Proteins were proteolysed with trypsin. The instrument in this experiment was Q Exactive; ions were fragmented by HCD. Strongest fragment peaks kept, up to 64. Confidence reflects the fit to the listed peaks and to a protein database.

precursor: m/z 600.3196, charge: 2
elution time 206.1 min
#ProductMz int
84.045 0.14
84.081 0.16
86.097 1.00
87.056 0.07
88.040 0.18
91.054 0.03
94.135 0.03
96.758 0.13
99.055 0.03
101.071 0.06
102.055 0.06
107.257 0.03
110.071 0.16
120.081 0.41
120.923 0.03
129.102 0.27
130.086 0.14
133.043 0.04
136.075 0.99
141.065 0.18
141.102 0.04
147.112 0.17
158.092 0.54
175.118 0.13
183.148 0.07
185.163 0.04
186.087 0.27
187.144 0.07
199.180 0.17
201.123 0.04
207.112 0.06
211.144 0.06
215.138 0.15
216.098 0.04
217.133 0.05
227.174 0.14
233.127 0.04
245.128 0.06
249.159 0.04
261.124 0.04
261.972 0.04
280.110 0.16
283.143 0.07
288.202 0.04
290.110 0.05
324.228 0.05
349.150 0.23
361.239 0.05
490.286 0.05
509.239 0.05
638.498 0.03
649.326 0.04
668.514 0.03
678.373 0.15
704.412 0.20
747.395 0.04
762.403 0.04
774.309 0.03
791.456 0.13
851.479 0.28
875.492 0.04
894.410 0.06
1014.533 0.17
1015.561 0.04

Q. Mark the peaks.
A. {"imm(E-H2O)": 84.045, "imm(K-NH3)": 84.081, "imm(L/I)": 86.097, "a1+": 87.056, "imm(E)": 102.055, "imm(F)": 120.081, "y1-H2O+": 129.102, "y1-NH3+": 130.086, "imm(Y)": 136.075, "y1+": 147.112, "a2+": 158.092, "b2+": 186.087, "int. TI-CO": 187.144, "int. TI": 215.138, "b3+": 349.150, "y3+": 361.239, "y4+": 490.286, "y6+": 704.412, "y7+": 851.479, "y8+": 1014.533}

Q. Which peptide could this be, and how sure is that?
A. NAYFTIETLK - 99%

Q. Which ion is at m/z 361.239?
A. m/z 361.239 is due to y3+, that is, the last 3 residues (TLK), charge 1+.

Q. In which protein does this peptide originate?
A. Calponin-homology (CH) domain-containing protein (TRIADDRAFT_62084, B3SCS9, Trichoplax adhaerens), residues 609 to 618.

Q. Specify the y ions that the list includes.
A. y1, y3, y4, y6, y7 and y8.

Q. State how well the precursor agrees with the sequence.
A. m/z (calc) = 600.3190; error = +1.0 ppm.